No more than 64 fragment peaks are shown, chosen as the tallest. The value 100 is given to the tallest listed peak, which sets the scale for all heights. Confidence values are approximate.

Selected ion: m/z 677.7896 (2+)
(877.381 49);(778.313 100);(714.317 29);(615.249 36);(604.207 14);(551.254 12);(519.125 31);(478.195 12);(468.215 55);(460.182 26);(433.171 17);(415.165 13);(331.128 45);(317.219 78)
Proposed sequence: DNTFVYM[Oxidation]C[Trioxidation]GLK, 80%
Observed mass: 1353.565 Da
Identified fragments: 317.219 (y3); 331.128 (b3); 460.182 (b4-18); 468.215 (y4); 478.195 (b4); 519.125 (internal YM[Oxidation]C[Trioxidation]G); 551.254 (y5-64); 615.249 (y5); 714.317 (y6-64); 778.313 (y6); 877.381 (y7)

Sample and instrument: Taxon: Arabidopsis thaliana. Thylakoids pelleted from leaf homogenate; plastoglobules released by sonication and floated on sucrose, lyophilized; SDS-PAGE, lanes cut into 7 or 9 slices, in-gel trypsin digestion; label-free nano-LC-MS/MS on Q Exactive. Conditions of this sample: strain: Col-0; time: 2.5 weeks growth; medium: soil, 16 hour photoperiod. The protease used was trypsin. Note that the instrument was Q Exactive.